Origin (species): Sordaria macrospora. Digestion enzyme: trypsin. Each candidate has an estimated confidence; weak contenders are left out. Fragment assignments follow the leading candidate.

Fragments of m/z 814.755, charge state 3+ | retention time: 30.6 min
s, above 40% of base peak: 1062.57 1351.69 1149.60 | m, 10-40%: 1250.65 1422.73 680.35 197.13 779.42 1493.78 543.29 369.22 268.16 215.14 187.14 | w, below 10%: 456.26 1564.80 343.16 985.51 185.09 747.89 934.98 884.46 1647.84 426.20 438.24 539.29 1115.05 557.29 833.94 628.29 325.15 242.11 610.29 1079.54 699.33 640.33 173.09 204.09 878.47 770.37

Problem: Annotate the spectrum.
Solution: [(369.22, "y3"), (456.26, "y4"), (543.29, "y5"), (680.35, "y6"), (779.42, "y7"), (1062.57, "y10"), (1149.60, "y11"), (1250.65, "y12"), (1351.69, "y13"), (1422.73, "y14"), (1493.78, "y15"), (215.14, "b2"), (1647.84, "y17-H2O"), (197.13, "b2-H2O"), (268.16, "b3-H2O"), (557.29, "b6-H2O"), (187.14, "a2"), (173.09, "internal-TA"), (185.09, "internal-SP")]

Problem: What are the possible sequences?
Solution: LTASTTTTTAAATTSPSVVHSSPPR
Assignment confidence: very strong
Could also be: nothing close

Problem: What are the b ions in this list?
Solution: b2.

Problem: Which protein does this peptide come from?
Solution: Uncharacterized protein (SMACR_02616, A0A8S9A4N4), residues 758 to 782.